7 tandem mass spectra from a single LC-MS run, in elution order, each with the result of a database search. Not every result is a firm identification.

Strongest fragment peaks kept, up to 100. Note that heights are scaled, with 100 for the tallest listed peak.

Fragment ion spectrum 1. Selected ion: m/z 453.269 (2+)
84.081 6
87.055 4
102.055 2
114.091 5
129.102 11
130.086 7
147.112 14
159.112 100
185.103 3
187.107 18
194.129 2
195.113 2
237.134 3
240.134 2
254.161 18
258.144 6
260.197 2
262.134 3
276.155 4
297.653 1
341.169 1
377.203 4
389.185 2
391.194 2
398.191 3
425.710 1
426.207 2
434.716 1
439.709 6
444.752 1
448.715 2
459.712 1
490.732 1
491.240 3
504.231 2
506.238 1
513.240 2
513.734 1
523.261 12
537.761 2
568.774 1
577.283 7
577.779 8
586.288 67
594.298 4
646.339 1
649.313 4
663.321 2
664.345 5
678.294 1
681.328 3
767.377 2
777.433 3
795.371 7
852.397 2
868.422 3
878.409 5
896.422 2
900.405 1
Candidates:
1) KLTSSEIK (prob. 90%)
Modified residues: none
Calculated monoisotopic mass: 904.5229 Da
Share of listed intensity explained: 13%
Cleavages seen: 4 of 7
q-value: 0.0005
Precursor neutral mass: 904.523 Da
Residues whose order the peaks leave open: T3-E6
Fragment matches: 84.081 -> Imm-K-NH3, 102.055 -> Imm-E, 129.102 -> y1-H2O, 130.086 -> y1-NH3, 147.112 -> y1, 260.197 -> y2, 444.752 -> precursor-NH3++, 646.339 -> b6, 664.345 -> y6, 777.433 -> y7

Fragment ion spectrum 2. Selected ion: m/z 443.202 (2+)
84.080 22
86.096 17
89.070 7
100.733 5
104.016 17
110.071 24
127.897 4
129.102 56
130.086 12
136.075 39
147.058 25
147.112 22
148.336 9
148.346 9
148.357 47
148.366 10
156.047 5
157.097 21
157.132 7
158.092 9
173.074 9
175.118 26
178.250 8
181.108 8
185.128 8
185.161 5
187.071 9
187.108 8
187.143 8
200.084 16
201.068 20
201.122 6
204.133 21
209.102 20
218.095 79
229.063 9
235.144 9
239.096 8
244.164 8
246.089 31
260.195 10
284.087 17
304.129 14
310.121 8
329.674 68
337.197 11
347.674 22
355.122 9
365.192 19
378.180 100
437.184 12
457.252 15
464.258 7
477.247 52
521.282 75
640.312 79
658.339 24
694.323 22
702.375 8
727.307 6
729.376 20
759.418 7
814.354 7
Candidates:
1) AC[+71.0371]YVC[+71.0371]GK (prob. 90%)
Precursor neutral mass: 884.389 Da
Fragment matches: 84.080 -> Imm-K-NH3, 129.102 -> y1-H2O, 130.086 -> y1-NH3, 136.075 -> Imm-Y, 147.112 -> y1, 187.108 -> y2-NH3, 204.133 -> y2, 218.095 -> a2, 246.089 -> b2, 378.180 -> y3, 437.184 -> int C[+71.0371]YV, 477.247 -> y4, 640.312 -> y5, 814.354 -> y6

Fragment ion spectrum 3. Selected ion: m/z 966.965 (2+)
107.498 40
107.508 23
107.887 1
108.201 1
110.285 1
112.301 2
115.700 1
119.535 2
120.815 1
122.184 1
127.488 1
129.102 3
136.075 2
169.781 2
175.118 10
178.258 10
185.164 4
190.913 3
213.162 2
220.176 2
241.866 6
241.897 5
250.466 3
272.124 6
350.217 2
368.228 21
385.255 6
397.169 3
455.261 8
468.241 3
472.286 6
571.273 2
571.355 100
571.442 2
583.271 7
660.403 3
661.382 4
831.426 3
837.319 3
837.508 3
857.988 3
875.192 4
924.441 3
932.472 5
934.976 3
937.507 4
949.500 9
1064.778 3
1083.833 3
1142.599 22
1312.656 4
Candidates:
1) VINDDSM[+15.9949]PITGEVLEER (prob. 90%)
Modified residues: oxidation on M7
Calculated monoisotopic mass: 1931.9146 Da
Share of listed intensity explained: 13%
Cleavages seen: 5 of 16
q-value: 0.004
Precursor neutral mass: 1931.915 Da
Residues whose order the peaks leave open: V1-I2, N3-M7, P8-I9, G11-E16
Fragment matches: 175.118 -> y1, 185.164 -> a2, 213.162 -> b2, 831.426 -> y7, 932.472 -> y8, 934.976 -> precursor-CH4SO++, 1142.599 -> y10

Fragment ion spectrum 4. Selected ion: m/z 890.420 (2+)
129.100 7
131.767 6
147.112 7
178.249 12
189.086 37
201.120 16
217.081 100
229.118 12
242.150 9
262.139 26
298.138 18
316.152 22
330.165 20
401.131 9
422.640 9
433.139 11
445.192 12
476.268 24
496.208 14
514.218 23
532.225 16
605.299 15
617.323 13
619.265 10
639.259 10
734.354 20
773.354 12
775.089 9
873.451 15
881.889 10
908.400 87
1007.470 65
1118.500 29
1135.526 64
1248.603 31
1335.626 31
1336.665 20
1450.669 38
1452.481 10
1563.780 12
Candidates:
1) SEIDSLQVC[+71.0371]EETIDK (prob. 90%)
Precursor neutral mass: 1778.825 Da
Fragment matches: 129.100 -> y1-H2O, 147.112 -> y1, 189.086 -> a2, 217.081 -> b2, 229.118 -> int ID, 242.150 -> int LQ, 262.139 -> y2, 330.165 -> b3, 433.139 -> int C[+71.0371]EE, 445.192 -> b4, 476.268 -> y4, 514.218 -> b5-H2O, 532.225 -> b5, 734.354 -> y6, 908.400 -> y7, 1007.470 -> y8, 1118.500 -> y9-NH3, 1135.526 -> y9, 1248.603 -> y10, 1450.669 -> y12

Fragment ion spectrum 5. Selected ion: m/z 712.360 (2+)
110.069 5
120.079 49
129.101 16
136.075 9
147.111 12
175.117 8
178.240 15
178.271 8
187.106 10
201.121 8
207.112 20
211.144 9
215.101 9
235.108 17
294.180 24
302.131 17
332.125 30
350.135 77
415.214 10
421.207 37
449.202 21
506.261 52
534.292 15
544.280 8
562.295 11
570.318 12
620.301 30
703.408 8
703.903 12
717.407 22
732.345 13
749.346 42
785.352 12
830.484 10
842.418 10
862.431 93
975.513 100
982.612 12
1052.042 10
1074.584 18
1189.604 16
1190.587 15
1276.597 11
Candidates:
1) FSDVLLENPDFK (prob. 99%)
Modified residues: none
Calculated monoisotopic mass: 1422.7031 Da
Share of listed intensity explained: 75%
Cleavages seen: 9 of 11
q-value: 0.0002
Precursor neutral mass: 1422.705 Da
Residues whose order the peaks leave open: F1-S2, P9-D10
Fragment matches: 120.079 -> Imm-F, 129.101 -> y1-H2O, 147.111 -> y1, 187.106 -> int DV-CO, 207.112 -> a2, 215.101 -> int DV, 235.108 -> b2, 294.180 -> y2, 332.125 -> b3-H2O, 350.135 -> b3, 421.207 -> a4, 449.202 -> b4, 506.261 -> y4, 534.292 -> a5, 544.280 -> b5-H2O, 562.295 -> b5, 620.301 -> y5, 749.346 -> y6, 862.431 -> y7, 975.513 -> y8, 1074.584 -> y9, 1189.604 -> y10

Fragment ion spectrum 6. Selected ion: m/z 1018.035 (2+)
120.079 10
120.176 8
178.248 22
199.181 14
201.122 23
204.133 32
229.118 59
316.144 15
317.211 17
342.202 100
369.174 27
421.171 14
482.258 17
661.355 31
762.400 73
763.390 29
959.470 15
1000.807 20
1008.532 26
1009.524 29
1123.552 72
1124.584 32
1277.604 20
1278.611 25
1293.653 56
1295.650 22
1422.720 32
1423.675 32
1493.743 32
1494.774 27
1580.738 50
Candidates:
1) IDLLSAEGIDFVTNTEIGK (prob. 99%)
Modified residues: none
Calculated monoisotopic mass: 2034.0521 Da
Share of listed intensity explained: 59%
Cleavages seen: 10 of 18
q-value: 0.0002
Precursor neutral mass: 2034.055 Da
Residues whose order the peaks leave open: I1-D2, L4-S5, G8-I9, F11-V12, N14-I17, G18-K19
Fragment matches: 120.079 -> Imm-F, 201.122 -> a2, 204.133 -> y2, 229.118 -> b2, 342.202 -> b3, 661.355 -> y6, 762.400 -> y7, 1008.532 -> y9, 1009.524 -> precursor-NH3++, 1123.552 -> y10, 1293.653 -> y12, 1422.720 -> y13, 1493.743 -> y14

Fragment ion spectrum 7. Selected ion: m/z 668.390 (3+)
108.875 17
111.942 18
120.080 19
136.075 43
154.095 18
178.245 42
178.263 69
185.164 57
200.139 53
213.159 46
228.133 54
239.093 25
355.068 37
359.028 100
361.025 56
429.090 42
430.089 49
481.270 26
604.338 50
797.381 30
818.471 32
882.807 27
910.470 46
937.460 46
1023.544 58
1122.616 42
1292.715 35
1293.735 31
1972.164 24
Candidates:
1) NILSAIVPLYTTLLNTTR (prob. 60%)
Precursor neutral mass: 2002.148 Da
Fragment matches: 136.075 -> Imm-Y, 200.139 -> a2, 228.133 -> b2, 481.270 -> b5-H2O, 604.338 -> y5, 818.471 -> y7, 1292.715 -> y11

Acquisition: Experimental condition: organism: Saccharomyces cerevisiae. The proteins underwent trypsin digestion. Dissociation method: HCD.